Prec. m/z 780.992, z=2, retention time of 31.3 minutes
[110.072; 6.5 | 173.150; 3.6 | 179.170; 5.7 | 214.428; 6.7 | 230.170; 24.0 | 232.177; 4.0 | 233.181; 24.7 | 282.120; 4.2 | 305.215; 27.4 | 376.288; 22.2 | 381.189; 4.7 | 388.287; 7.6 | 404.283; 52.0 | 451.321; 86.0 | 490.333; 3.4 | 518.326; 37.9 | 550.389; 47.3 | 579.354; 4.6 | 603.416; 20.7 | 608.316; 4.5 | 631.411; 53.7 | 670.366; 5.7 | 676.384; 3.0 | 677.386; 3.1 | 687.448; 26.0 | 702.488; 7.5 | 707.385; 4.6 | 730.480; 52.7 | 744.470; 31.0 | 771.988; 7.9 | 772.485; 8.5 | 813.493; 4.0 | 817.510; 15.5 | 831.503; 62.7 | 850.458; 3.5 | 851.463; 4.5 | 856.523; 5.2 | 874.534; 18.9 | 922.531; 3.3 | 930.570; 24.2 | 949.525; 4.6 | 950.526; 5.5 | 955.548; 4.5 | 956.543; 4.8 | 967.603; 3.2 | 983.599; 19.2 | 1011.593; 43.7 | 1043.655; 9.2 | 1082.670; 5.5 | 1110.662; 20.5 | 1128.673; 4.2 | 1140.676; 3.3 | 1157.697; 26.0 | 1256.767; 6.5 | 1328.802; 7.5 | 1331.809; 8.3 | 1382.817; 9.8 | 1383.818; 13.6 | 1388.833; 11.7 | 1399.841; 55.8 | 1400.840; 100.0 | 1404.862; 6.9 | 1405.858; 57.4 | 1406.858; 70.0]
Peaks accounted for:
451.321 → y1
831.503 → y5
631.411 → b3
730.480 → b4
404.283 → b1
550.389 → y2
1011.593 → b7
518.326 → b2
744.470 → y4
305.215 → tag ion
687.448 → y3
1157.697 → y8
930.570 → y6
376.288 → a1
603.416 → a3
1110.662 → b8
983.599 → a7
874.534 → b6
817.510 → b5
1043.655 → y7
772.485 → precursor-NH3^2
771.988 → precursor-H2O^2
702.488 → a4
110.072 → imm H
1082.670 → a8
856.523 → b6-H2O
381.189 → internal VSGH
579.354 → y8^2
282.120 → internal SGH
813.493 → y5-H2O
490.333 → a2
1140.676 → y8-NH3
Top candidate: [TMTpro]-VNLVSGHVK[TMTpro] - 99%
Elemental formula: C58[13C]14H123N15[15N]4O18
Calculated mass: 1559.9645 Da
Intensity explained: 61%
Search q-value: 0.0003
Protein: DDB1- and CUL4-associated factor 7 (DCAF7, P61962)
Protein positions: 159-167
Order not shown by the fragments: none

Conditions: Sample source (organism): Homo sapiens. The digestion used trypsin. The instrument in this experiment was Q Exactive HF; ions were fragmented by HCD.